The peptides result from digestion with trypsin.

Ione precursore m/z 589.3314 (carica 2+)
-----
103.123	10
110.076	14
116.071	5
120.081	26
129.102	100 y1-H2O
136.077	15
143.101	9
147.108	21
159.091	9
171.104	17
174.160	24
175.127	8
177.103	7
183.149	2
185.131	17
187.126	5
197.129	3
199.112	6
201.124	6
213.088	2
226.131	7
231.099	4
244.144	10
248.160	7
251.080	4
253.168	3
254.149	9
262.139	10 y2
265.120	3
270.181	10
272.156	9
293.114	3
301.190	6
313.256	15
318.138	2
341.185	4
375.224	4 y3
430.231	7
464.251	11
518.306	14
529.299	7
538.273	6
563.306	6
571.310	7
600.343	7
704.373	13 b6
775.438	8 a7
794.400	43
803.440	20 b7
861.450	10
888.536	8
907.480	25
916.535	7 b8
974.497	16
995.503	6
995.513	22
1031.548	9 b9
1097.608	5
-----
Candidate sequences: {"KVM[Oxidation]LSEVIDK": "35%"}
Measured neutral mass: 1176.648 Da